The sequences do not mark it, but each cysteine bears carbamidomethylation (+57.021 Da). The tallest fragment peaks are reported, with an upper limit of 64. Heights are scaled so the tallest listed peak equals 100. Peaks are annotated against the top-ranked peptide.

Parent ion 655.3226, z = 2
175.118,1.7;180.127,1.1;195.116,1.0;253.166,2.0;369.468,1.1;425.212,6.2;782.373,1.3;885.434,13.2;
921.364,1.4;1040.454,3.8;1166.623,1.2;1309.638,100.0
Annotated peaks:
y1 175.118
y3 425.212
y6 782.373
y8 1040.454
b7 885.434
b2-NH3 253.166
prec 1309.638
Ranking:
- LREEIEN[Deamidated]YSR 90%
Chemical formula: C55H88N16O21; Calculated mass: 1308.6310 Da; Error: -0.3 ppm; Share of listed intensity explained: 96%; Backbone bonds with an ion: 4 of 9; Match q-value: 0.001; From protein: Serine hydroxymethyltransferase (LOC113491873, A0A7E5V9B9); Protein positions: 497-506; Organism: Trichoplusia ni; Measured neutral mass: 1308.631 Da; Order not fixed by the main ion series: L1-R2, I5-N7, Y8-S9

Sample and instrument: Species in the dataset: Spodoptera frugiperda and Trichoplusia ni. Conditions of this sample: strain: High Five; material: cells; extract: tryptic peptides, high pH reversed-phase prefractionated; method: MaxQuant Andromeda peak list, HCD FTMS. Proteolytic enzyme: trypsin. Fragment m/z values are singly charged equivalents where a charge could be assigned, and as recorded otherwise.